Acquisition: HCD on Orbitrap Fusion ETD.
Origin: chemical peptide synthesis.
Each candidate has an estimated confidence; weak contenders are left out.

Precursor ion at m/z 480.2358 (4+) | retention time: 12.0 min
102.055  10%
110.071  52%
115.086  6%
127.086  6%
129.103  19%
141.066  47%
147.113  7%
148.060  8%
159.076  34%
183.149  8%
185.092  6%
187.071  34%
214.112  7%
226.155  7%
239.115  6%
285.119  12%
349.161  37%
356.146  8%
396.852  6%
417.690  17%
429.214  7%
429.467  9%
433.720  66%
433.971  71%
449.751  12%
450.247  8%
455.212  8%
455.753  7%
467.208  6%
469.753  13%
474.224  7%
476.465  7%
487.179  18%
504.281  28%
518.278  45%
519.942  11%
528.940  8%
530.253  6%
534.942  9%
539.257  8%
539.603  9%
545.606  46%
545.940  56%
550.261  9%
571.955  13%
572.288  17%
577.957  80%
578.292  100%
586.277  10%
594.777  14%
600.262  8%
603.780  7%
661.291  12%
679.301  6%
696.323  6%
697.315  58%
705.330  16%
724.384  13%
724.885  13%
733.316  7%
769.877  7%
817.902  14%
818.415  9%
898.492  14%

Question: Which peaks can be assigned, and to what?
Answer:
578.292,y15+++ isotope
577.957,y15+++
433.971,y15++++ isotope
433.720,y15++++
697.315,y6
545.940,y14+++ isotope
110.071,H immonium
545.606,y14+++
349.161,y6++
159.076,a2
187.071,b2
487.179,y4
417.690,y7++
705.330,y12++
817.902,y14++
285.119,y2
102.055,E immonium
586.277,y10++
818.415,y14++ isotope
550.261,PISDH internal
148.060,y1
600.262,y5
679.301,y6-H2O
696.323,y12-H2O++

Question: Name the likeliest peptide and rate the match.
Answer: ADPPKTHVTHHPISDHE
Assignment confidence: 99%
Competing matches: none in contention